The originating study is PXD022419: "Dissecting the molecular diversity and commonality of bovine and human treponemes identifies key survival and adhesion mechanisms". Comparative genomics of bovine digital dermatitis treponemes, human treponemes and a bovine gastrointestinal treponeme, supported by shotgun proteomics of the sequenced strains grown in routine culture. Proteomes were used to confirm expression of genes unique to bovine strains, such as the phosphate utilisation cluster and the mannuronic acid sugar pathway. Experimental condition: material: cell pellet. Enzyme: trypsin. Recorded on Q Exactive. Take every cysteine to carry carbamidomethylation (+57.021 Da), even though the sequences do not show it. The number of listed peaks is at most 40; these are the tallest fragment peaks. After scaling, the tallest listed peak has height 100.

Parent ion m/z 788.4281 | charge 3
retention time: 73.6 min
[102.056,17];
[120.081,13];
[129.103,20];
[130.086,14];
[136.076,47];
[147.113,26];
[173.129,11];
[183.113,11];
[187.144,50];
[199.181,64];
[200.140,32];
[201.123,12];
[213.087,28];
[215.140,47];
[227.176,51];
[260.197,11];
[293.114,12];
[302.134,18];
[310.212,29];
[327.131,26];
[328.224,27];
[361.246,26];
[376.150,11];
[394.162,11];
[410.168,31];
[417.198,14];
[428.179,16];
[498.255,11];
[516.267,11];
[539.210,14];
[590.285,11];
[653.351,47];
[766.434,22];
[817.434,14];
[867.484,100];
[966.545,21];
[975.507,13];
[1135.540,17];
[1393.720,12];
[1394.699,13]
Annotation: 147.113: y1 +K, 260.197: y2 +I, 361.246: y3 +T, 653.351: y5 +YE, 766.434: y6 +L, 867.484: y7 +T, 966.545: y8 +V, 1393.720: y12, 227.176: b2 +IL, 328.224: b3 +T, 129.103: y1-H2O, 130.086: y1-NH3, 310.212: b3-H2O, 199.181: a2, 173.129: int(LS-CO), 183.113: int(LS-H2O), 187.144: int(LT-CO), 201.123: int(LS), 213.087: int(PD), 215.140: int(LT), 293.114: int(YE), 302.134: int(SDV), 327.131: int(PDN), 376.150: int(YET-H2O), 394.162: int(YET), 417.198: int(TLSD), 428.179: int(PDNT), 102.056: E immonium, 136.076: Y immonium
Top hit: ILTLSDVVEPDNTVTLYETIK - firm, 99%
Mods: none
Elemental formula: C106H175N23O37
Theoretical neutral mass: 2362.2519 Da
Mass error: +4.5 ppm
Backbone bonds with an ion: 10 of 20